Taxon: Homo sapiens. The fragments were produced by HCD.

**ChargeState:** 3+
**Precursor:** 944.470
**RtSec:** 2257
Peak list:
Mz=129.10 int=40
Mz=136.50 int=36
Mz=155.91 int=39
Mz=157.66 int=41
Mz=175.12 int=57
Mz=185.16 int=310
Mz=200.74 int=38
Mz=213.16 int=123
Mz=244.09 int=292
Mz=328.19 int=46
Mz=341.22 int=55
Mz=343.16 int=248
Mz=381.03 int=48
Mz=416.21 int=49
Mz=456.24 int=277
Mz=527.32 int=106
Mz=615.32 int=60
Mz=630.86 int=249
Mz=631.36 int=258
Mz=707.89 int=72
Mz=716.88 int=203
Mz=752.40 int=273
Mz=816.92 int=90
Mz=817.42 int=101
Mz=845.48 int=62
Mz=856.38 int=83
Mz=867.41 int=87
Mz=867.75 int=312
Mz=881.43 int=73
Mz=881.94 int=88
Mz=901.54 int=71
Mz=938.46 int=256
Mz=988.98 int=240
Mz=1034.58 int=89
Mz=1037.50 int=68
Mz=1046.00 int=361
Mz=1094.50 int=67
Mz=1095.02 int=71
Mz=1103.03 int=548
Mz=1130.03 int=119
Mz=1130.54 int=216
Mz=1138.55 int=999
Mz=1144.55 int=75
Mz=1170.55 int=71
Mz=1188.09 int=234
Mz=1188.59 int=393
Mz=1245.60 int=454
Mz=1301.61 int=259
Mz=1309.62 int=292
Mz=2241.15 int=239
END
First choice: LVQDVANNTNEEAGDGTTTATVLARSIA, good
Modifications: none; Elemental formula: C116H195N35O47; Theoretical neutral mass: 2830.3945 Da; Protein: 60 kDa heat shock protein, mitochondrial (HSPD1, P10809); Protein positions: 97-124
Fragment assignments: y9 = 901.54, y13++ = 631.36, y17++ = 817.42, y18++ +E = 881.94, y24++ = 1188.59, b2 +LV = 213.16, b3 +Q = 341.22, b4 +D = 456.24, y21-H2O++ = 1037.50, y22-NH3++ = 1095.02, y23-H2O++ = 1130.03, y23-NH3++ = 1130.54, y26-NH3++ = 1301.61, a2 = 185.16, precursor-H2O+++ = 938.46, int(AGD) = 244.09, int(VQD) = 343.16